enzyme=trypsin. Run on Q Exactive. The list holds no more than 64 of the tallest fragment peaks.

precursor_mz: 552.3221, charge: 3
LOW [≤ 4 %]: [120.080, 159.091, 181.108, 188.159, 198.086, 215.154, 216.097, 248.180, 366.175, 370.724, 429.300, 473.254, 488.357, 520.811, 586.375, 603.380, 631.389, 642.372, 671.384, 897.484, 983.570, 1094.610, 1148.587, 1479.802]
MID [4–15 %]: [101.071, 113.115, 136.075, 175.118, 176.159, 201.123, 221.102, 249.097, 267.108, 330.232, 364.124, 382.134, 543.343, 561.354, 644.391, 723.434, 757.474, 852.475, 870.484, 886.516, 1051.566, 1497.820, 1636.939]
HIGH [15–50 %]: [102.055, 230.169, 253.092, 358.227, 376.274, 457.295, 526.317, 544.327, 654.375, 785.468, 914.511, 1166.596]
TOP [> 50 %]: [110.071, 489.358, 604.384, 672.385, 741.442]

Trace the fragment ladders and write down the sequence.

Precursor (3+) at m/z 552.3221: neutral mass 1653.944 Da.

y ions: C-terminus first, starting mass water plus a proton (19.018):
y1 376.274: +357.256 = K(+229.16)
y2 489.358: +113.084 = L/I
y3 604.384: +115.026 = D
y4 741.442: +137.058 = H
y5 870.484: +129.042 = E
y6 983.570: +113.086 = L/I
Gap between the last y ion and the whole peptide (MH+): 671.38 = unidentified residues

Start at 1.007 (a proton) and follow the b series from the N-terminus:
b1 358.227: +357.220 = Q with the terminal +229.16
b2 457.295: +99.068 = V
b3 544.327: +87.032 = S
b4 672.385: +128.058 = Q
b5 785.468: +113.083 = L/I
b6 914.511: +129.043 = E
b7 1051.566: +137.055 = H
b8 1166.596: +115.030 = D
Beyond the last b ion, up to the whole peptide (MH+, less water): 470.35 = a gap that may be K(+229.16) + L/I (this step gives no order)

The matching sequence is [TMT6plex]-QVSQIEHDLK[TMT6plex], which has a calculated mass of 1653.946 Da. The masses do not tell L from I, so that choice is not read from the ladders.

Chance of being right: 99%
Interpreted peaks:
110.071 → imm(H)
672.385 → b4
741.442 → y4
604.384 → y3
489.358 → y2
376.274 → y1
914.511 → b6
230.169 → intact tag
785.468 → b5
526.317 → b3-18
457.295 → b2
358.227 → b1
544.327 → b3
654.375 → b4-18
253.092 → int. HD
1166.596 → b8
102.055 → imm(E)
870.484 → y5
101.071 → imm(Q)
852.475 → y5-18
644.391 → a4
267.108 → int. EH
249.097 → int. EH-18
364.124 → int. EHD-18
886.516 → a6
757.474 → a5
1051.566 → b7
382.134 → int. EHD
723.434 → y4-18
330.232 → a1
198.086 → int. SQ-18
216.097 → int. SQ
983.570 → y6
429.300 → a2
586.375 → y3-18
1148.587 → b8-18
366.175 → int. HDL
897.484 → b6-17